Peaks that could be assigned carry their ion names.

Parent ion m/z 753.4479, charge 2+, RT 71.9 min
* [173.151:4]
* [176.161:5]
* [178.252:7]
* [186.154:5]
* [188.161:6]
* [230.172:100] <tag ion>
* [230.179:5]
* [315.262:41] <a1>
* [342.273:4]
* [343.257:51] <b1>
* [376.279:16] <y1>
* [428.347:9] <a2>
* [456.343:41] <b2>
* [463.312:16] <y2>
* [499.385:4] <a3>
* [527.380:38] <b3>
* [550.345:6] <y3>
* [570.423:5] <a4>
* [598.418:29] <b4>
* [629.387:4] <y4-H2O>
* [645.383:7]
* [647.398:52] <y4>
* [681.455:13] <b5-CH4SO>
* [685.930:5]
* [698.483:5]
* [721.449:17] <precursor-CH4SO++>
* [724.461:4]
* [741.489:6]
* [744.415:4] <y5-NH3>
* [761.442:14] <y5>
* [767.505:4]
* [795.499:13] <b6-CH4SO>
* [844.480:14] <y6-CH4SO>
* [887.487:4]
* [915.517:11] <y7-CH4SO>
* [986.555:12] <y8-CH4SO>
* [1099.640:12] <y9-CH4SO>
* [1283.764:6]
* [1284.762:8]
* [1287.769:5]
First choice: (tmt)-ILAAM(ox)NPSSK(tmt)
Posterior probability: 99%
Mods: a TMT 6/10/11-plex tag on the N-terminus, oxidation on M5 and a TMT 6/10/11-plex tag on K10
Precursor error: +8.2 ppm
Share of listed intensity explained: 85%
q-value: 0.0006
Taxon: Desulfitobacterium hafniense
Neutral mass: 1504.881 Da
Order taken from the database: none

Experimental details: Sample origin: Desulfitobacterium hafniense DCB-2. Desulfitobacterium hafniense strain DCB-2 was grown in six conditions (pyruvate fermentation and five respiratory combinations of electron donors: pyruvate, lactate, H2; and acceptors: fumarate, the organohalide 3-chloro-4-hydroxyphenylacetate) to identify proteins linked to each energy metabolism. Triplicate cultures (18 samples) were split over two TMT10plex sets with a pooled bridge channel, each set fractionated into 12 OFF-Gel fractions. Recorded for this sample: strain: DCB-2; material: cells; extract: OFF-Gel peptide fraction; fraction: 12. Protease for the digest: trypsin. Note that the data were acquired on Orbitrap Fusion Lumos with HCD fragmentation.